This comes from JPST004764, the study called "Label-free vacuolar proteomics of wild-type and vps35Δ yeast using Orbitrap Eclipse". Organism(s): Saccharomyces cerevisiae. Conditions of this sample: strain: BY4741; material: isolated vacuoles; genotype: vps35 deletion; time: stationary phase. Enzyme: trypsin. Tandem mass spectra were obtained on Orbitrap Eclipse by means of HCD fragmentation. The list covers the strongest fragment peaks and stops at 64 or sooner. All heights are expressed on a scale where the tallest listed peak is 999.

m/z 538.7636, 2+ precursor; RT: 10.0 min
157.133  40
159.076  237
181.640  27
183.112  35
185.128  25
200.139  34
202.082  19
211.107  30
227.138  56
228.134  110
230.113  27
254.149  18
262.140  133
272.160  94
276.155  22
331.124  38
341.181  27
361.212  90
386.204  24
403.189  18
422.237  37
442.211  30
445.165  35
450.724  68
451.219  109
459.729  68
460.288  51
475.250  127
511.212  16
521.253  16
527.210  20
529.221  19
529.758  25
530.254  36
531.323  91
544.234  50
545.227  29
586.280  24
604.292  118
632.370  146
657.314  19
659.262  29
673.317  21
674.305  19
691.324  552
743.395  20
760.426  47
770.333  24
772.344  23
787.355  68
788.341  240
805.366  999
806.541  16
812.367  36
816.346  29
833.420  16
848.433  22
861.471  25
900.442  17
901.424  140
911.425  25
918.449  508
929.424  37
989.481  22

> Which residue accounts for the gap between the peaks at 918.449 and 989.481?
Here the gap is 71.032, a match for alanine (A) with its residue mass of 71.037.

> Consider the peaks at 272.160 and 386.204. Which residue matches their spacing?
The distance between the peaks is 114.044, which fits the residue mass of asparagine (N), 114.043.

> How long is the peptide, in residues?
The peptide is 10 residues long.

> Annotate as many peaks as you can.
262.140 → y2
475.250 → y4
604.292 → y5
691.324 → y6
805.366 → y7
403.189 → y7++
918.449 → y8
459.729 → y8++
989.481 → y9
159.076 → b2
272.160 → b3
386.204 → b4
586.280 → y5-H2O
673.317 → y6-H2O
787.355 → y7-H2O
788.341 → y7-NH3
900.442 → y8-H2O
901.424 → y8-NH3
450.724 → y8-H2O++
451.219 → y8-NH3++
254.149 → b3-H2O
529.758 → prec-H2O++
530.254 → prec-NH3++
157.133 → int(AL-CO)
185.128 → int(AL)
200.139 → int(LN-CO)
202.082 → int(NS)
228.134 → int(LN)
331.124 → int(NSE)
445.165 → int(NSEN)

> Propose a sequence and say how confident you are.
SALNSENVDK
Certainty: 0.99

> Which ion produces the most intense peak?
The ion observed at m/z 805.366 is y7. It represents the last 7 residues (NSENVDK), charge 1+.

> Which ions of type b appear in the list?
b2, b3 and b4.

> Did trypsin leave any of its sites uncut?
The peptide contains none.

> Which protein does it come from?
GTP-binding protein YPT31/YPT8 (YPT31, P38555), residues 156 to 165.